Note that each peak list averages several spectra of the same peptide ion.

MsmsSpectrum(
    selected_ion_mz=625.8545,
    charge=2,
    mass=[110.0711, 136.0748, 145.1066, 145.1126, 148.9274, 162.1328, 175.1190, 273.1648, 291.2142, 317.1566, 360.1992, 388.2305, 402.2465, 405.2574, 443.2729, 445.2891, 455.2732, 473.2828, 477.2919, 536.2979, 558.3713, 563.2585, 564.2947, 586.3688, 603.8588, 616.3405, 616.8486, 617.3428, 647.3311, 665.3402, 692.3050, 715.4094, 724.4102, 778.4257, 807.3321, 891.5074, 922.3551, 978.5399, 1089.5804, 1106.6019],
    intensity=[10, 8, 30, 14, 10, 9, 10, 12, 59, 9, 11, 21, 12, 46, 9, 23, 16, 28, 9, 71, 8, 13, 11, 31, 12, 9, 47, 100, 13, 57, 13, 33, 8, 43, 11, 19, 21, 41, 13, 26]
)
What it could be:
* [+144.1021]-QSLLEMNK[+144.1021] - 99%
Modified residues: an iTRAQ 4-plex tag on the N-terminus and an iTRAQ 4-plex tag on K8; Elemental formula: C48[13C]6H95N13[15N]2O16S; Bond coverage: 7 of 7
Fragment assignments: 145.11 [tag ion]; 273.16 [b1]; 291.21 [y1]; 360.20 [b2]; 388.23 [y2-NH3]; 405.26 [y2]; 445.29 [a3]; 455.27 [b3-H2O]; 473.28 [b3]; 536.30 [y3]; 558.37 [a4]; 586.37 [b4]; 616.85 [prec-H2O^2+]; 617.34 [prec-NH3^2+]; 647.33 [y4-H2O]; 665.34 [y4]; 715.41 [b5]; 778.43 [y5]; 891.51 [y6]; 978.54 [y7]

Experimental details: In terms of species, the sample is from Plasmodium falciparum. Tandem mass spectra were obtained by HCD.